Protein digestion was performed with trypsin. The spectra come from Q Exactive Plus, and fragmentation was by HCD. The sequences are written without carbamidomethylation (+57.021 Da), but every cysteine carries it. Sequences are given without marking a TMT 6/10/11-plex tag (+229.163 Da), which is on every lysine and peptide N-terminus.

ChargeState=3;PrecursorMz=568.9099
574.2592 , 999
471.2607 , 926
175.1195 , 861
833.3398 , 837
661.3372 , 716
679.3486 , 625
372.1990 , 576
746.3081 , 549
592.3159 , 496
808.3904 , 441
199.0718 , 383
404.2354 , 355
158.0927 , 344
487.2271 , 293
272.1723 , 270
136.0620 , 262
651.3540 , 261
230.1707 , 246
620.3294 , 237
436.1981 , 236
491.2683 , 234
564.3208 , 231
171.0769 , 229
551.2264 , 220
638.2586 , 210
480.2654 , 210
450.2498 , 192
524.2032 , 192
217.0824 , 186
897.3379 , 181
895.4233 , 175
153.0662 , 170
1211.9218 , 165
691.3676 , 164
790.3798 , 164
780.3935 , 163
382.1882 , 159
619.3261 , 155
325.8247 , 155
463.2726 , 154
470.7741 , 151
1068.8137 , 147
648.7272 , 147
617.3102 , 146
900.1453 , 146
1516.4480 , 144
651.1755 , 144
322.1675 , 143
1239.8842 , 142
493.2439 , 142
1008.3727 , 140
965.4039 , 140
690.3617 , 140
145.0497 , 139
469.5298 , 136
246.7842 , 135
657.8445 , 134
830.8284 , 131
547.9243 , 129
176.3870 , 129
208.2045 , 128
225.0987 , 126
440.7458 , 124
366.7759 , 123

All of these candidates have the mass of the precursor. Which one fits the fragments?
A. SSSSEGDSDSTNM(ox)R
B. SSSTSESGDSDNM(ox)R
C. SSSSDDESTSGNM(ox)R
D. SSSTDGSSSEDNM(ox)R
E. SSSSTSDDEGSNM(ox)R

SSSTSESGDSDNM(ox)R (B).

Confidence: 0.99
Peak labels: y1+ 175.1195 | y3+ 436.1981 | y4+ 551.2264 | y5+ 638.2586 | y8+ 897.3379 | b2+ 404.2354 | b3+ 491.2683 | b4+ 592.3159 | b5+ 679.3486 | b6+ 808.3904 | b7+ 895.4233 | y1-NH3+ 158.0927 | y2-NH3++ 153.0662 | y3-CH4SO+ 372.1990 | y4-CH4SO+ 487.2271 | y5-CH4SO+ 574.2592 | y7-CH4SO+ 746.3081 | y8-CH4SO+ 833.3398 | y9-H2O+ 1008.3727 | b5-H2O+ 661.3372 | b6-H2O+ 790.3798 | a3+ 463.2726 | a4+ 564.3208 | a5+ 651.3540 | a6+ 780.3935 | cleaved tag 230.1707